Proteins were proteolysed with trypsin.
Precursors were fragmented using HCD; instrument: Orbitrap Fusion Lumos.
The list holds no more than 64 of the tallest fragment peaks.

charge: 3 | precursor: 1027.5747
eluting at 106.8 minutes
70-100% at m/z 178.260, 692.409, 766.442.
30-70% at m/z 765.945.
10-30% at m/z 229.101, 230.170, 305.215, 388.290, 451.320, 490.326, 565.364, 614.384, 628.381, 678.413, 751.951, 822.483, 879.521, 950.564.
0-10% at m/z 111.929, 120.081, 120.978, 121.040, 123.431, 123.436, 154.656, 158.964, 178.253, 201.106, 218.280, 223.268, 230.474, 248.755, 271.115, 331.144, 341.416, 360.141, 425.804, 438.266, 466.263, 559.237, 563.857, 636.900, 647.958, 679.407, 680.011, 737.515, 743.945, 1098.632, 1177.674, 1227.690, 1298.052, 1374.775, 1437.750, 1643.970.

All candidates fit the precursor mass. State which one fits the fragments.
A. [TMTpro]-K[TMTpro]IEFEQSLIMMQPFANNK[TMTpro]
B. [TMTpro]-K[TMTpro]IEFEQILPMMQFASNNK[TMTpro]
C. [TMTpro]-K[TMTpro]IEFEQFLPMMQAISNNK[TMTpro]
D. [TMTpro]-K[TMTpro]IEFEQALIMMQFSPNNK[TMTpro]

C

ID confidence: 0.99
Peak annotations: {"immonium F": 120.08, "int PM-CO": 201.11, "int PM": 229.10, "intact tag": 305.22, "int MQA": 331.14, "int PMM": 360.14, "b2^2+": 425.80, "y1": 451.32, "b3^2+": 490.33, "int PMMQA": 559.24, "b4^2+": 563.86, "y2": 565.36, "b5^2+": 628.38, "y3": 679.41, "b6^2+": 692.41, "b1": 737.52, "b7^2+": 765.95, "y4": 766.44, "b8^2+": 822.48, "y5": 879.52, "y6": 950.56, "y10": 1437.75, "b8": 1643.97}